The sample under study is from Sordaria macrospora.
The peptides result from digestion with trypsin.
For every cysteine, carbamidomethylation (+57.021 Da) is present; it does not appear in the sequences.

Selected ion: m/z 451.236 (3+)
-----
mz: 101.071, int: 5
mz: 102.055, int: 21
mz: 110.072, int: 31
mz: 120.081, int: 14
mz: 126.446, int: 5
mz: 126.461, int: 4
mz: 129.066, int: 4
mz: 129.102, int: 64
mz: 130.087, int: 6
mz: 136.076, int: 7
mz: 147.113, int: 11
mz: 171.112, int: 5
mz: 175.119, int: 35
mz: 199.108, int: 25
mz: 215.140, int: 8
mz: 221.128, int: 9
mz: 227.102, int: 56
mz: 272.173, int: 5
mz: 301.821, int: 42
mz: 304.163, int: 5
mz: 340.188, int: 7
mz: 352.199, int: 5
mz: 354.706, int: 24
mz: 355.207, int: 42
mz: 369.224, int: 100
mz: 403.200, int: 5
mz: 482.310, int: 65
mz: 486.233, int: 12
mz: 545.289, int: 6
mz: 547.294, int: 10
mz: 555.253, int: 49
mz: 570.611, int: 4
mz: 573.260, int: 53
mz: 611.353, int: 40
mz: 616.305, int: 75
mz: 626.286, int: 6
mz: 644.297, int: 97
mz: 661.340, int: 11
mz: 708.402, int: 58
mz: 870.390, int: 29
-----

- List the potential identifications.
  RAEESAPELPPR (confident, 99%)

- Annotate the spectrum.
  y(1) (175.119) | y(2) (272.173) | y(3) (369.224) | y(4) (482.310) | y(5) (611.353) | y(6) (708.402) | y(6)^2 (354.706) | b(4) (486.233) | b(5) (573.260) | b(6) (644.297) | b(8) (870.390) | y(3)-NH3 (352.199) | b(5)-H2O (555.253) | b(6)-H2O (626.286) | a(6) (616.305) | internal-PE-CO (199.108) | internal-PE (227.102) | internal-PEL (340.188) | E immonium (102.055)